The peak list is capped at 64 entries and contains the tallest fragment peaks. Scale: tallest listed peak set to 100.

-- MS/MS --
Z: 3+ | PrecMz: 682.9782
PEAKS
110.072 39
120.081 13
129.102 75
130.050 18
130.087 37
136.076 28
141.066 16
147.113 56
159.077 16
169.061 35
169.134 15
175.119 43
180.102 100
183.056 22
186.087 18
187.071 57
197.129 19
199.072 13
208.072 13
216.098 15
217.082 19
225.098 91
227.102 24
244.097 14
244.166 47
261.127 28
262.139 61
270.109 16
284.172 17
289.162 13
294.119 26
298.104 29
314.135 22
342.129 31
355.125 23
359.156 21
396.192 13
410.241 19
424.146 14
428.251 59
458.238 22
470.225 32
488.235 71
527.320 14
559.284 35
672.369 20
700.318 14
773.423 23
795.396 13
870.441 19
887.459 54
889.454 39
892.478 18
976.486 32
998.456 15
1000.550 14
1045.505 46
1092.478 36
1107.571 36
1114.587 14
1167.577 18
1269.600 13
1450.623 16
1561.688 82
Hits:
* EGEGSSEADANINTLTSSHK | almost certain
PTMs: none; Elemental formula: C81H131N25O37; Monoisotopic mass: 2045.9138 Da; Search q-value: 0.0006; Measured neutral mass: 2045.913 Da; Stretches of unproven order: E1-G2, E3-A10
Peaks accounted for: 110.072 -> imm(H); 129.102 -> y1-H2O; 130.087 -> y1-NH3; 147.113 -> y1; 159.077 -> a2; 169.061 -> b2-H2O; 187.071 -> b2; 284.172 -> y2; 298.104 -> b3-H2O; 355.125 -> b4-H2O; 458.238 -> y4; 559.284 -> y5; 672.369 -> y6; 773.423 -> y7; 887.459 -> y8; 1000.550 -> y9; 1114.587 -> y10

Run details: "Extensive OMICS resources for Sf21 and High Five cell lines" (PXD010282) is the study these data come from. The study covers Spodoptera frugiperda and Trichoplusia ni. Recorded for this sample: strain: Sf21; material: cells; extract: tryptic peptides, high pH reversed-phase prefractionated; method: MaxQuant Andromeda peak list, HCD FTMS. The enzyme used for digestion was trypsin. Where isotope peaks gave a fragment's charge, it was converted to its singly charged m/z.